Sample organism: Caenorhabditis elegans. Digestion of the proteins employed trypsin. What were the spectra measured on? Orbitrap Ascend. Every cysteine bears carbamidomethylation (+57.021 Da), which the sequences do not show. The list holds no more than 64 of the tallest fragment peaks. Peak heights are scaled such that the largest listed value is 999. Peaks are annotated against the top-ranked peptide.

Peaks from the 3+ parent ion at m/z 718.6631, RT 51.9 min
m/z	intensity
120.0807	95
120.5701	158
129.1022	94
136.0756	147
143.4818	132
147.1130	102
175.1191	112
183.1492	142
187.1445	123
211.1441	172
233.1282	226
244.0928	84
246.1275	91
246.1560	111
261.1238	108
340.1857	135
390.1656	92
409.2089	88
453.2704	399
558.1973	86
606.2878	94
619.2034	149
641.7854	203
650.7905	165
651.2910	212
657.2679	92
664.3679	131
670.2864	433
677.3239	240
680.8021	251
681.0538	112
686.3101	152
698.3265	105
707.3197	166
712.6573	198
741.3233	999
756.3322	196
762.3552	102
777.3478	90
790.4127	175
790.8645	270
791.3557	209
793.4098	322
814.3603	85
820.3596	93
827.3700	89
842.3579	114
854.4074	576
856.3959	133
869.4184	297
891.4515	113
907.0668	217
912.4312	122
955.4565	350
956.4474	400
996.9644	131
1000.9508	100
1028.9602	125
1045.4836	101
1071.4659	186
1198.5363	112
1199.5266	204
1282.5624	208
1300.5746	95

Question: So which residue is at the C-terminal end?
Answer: Lysine, written K.

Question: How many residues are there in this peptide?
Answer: Number of residues: 18.

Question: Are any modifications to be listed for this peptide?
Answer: Yes, this peptide has dioxidation on M8 and oxidation on M15.

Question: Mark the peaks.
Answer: 147.1130: y1, 409.2089: y3, 670.2864: y5, 741.3233: y6, 854.4074: y7, 955.4565: y8, 1198.5363: y10, 211.1441: b2, 453.2704: b4, 664.3679: b6, 793.4098: b7, 956.4474: b8, 1071.4659: b9, 1199.5266: b10, 1300.5746: b11, 129.1022: y1-H2O, 606.2878: y5-CH4SO, 677.3239: y6-CH4SO, 790.4127: y7-CH4SO, 842.3579: y14-H2O++, 1282.5624: b11-H2O, 183.1492: a2, 712.6573: precursor-H2O+++, 244.0928: internal-NE, 340.1857: internal-PIE, 619.2034: internal-PNEM[+31.9898]D, 120.0807: immonium F

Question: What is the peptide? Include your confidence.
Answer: LPIEPNEM[+31.9898]DQTLANM[+15.9949]FDK
Estimated confidence: 0.85
Alternatives: none in contention